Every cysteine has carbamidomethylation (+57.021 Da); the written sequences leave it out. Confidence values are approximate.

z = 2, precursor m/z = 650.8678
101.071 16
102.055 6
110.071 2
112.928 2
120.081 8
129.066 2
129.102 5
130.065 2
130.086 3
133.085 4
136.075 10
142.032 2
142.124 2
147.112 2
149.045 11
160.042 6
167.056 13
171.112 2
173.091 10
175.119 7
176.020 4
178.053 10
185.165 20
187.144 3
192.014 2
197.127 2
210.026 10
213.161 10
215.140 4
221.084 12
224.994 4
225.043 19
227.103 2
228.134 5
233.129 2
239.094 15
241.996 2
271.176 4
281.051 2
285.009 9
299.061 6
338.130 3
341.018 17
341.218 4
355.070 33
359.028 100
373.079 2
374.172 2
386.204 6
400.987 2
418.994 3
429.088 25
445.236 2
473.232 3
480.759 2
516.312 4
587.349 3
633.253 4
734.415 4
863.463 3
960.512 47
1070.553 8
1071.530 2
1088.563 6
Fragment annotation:
y1	175.12
y4	516.31
y5	587.35
y6	734.42
y7	863.46
y8	960.51
y8²⁺	480.76
y9	1088.56
b2	213.16
b3	341.22
y9-H2O	1070.55
a2	185.17
internal-PEF	374.17
Imm-Q	101.07
Imm-E	102.06
Imm-F	120.08
Leading candidate: IVQPEFAELVR, 99%
Modified residues: none | Chemical formula: C60H97N15O17 | Precursor error: +1.8 ppm | Backbone bonds with an ion: 7 of 10 | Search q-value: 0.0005 | Order not fixed by the main ion series: I1-V2, E8-V10

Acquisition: The peptides result from digestion with trypsin. Acquisition instrument: Orbitrap Fusion. Where isotope peaks gave a fragment's charge, it was converted to its singly charged m/z.